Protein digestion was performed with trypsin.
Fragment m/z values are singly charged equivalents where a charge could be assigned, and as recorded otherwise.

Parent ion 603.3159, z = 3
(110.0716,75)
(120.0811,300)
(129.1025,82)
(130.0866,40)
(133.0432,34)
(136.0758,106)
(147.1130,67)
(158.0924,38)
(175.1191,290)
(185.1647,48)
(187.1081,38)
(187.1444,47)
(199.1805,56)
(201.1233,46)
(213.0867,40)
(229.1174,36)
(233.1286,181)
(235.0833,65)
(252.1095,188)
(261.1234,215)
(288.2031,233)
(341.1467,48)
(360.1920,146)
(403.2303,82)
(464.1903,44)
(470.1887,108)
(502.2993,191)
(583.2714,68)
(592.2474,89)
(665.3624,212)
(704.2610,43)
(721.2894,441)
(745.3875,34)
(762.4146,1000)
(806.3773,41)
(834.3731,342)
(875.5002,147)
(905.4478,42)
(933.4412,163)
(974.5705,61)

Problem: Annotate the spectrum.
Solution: y1 +R (175.1191), y3 +VE (403.2303), y4 +V (502.2993), y5 +Y (665.3624), y6 +P (762.4146), y7 +L (875.5002), y8 +V (974.5705), b2 +NH (252.1095), b4 +PD (464.1903), b5 +Q (592.2474), b6 +E (721.2894), b7 +L (834.3731), b8 +V (933.4412), y1-NH3 (158.0924), y6-NH3 (745.3875), b2-NH3 (235.0833), b6-NH3 (704.2610), a7 (806.3773), a8 (905.4478), VE-CO internal (201.1233), PD internal (213.0867), VE internal (229.1174), PY-CO internal (233.1286), PY internal (261.1234), PDQ internal (341.1467), PYV internal (360.1920), PDQE internal (470.1887), PDQEL internal (583.2714), imm(H) (110.0716), imm(Y) (136.0758)

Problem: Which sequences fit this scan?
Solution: NHPDQELVLPYVVER
Conf.: 99%

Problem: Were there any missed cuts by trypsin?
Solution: None were missed.

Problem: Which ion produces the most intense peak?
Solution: What appears at m/z 762.4146 is y6, namely the last 6 residues (PYVVER), charge 1+.

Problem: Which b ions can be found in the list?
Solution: b2, b4, b5, b6, b7 and b8.